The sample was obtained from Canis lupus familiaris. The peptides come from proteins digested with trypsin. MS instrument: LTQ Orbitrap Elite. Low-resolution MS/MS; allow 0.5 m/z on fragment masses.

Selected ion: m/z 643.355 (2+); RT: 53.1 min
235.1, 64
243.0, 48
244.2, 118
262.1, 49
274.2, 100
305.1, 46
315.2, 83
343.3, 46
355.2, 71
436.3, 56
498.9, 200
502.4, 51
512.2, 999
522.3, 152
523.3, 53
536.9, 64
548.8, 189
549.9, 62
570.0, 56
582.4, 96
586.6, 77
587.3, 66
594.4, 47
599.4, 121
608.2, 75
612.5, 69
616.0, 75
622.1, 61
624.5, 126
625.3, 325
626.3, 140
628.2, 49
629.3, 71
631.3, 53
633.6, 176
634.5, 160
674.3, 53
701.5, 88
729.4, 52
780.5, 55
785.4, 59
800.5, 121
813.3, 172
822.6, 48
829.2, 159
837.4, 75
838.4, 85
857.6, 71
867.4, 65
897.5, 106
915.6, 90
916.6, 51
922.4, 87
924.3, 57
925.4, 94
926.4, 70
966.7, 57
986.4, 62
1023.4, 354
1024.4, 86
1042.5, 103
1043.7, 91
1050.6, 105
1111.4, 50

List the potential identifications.
LEGADVSLKEPK 99%

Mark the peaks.
mz,ion
244.2,y2
701.5,y6
800.5,y7
915.6,y8
1043.7,y10
785.4,b8
1042.5,b10
355.2,y3-H2O
897.5,y8-H2O
343.3,a4
916.6,y8 iso1

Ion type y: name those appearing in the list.
y2, y6, y7, y8 and y10.